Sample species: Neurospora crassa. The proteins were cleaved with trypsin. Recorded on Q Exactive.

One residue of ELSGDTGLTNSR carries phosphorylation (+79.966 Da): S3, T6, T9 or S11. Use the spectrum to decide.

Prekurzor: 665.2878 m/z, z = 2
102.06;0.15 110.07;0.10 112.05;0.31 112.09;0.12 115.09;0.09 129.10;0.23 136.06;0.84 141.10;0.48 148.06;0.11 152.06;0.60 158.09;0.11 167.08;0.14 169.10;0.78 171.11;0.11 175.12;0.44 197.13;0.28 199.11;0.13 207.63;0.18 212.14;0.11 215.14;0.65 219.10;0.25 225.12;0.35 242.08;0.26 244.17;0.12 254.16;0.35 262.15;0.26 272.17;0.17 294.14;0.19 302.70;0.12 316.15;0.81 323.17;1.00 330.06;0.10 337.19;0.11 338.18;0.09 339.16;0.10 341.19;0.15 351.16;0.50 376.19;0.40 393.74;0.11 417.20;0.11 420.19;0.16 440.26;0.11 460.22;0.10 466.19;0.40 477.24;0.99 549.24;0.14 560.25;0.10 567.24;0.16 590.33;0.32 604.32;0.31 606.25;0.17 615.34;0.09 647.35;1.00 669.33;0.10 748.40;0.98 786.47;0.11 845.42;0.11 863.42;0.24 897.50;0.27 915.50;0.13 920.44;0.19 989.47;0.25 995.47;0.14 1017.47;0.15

The modification is placed on S3, which gives ELS(+79.97)GDTGLTNSR. The ions y7 at 748.40, y8 at 863.42 and y9 at 920.44 fit S3 and not T6. A modification at S3 accounts for y4 at 477.24, y6 at 647.35 and y7 at 748.40, whereas one at T9 does not. The site that agrees with y4 at 477.24, y6 at 647.35 and y7 at 748.40 is S3 and not S11.

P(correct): 99%
Fragment assignments:
175.12 → y1 +R
262.15 → y2 +S
376.19 → y3 +N
477.24 → y4 +T
590.33 → y5 +L
647.35 → y6 +G
748.40 → y7 +T
863.42 → y8 +D
920.44 → y9 +G
158.09 → y1-NH3
460.22 → y4-NH3
845.42 → y8-H2O
989.47 → y10-H3PO4
225.12 → b2-H2O
102.06 → a1
215.14 → a2
112.09 → imm(R-NH3)